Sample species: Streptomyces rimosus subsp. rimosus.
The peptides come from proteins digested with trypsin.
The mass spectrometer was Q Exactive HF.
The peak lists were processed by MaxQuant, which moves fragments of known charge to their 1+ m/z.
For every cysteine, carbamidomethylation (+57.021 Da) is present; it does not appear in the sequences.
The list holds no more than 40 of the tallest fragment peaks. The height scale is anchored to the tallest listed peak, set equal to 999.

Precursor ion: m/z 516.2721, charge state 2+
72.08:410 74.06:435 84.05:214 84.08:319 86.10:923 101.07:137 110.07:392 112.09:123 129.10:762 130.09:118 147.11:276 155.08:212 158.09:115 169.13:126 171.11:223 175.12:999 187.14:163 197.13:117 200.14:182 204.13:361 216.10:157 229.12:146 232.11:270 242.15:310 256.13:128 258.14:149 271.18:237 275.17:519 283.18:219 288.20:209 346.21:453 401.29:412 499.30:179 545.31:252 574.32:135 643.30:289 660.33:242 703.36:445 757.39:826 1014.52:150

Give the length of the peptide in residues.
10 amino acid residues.

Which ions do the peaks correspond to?
72.08 [imm(V)] | 74.06 [imm(T)] | 84.05 [imm(E-H2O)] | 84.08 [imm(K-NH3)] | 86.10 [imm(L/I)] | 101.07 [imm(Q)] | 129.10 [y(1)-H2O] | 130.09 [y(1)-NH3] | 147.11 [y(1)] | 216.10 [b(3)] | 258.14 [y(2)-NH3] | 275.17 [y(2)] | 574.32 [y(5)] | 703.36 [y(6)]

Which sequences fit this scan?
{"GGTIEEAVQK": "almost certain, 99%"}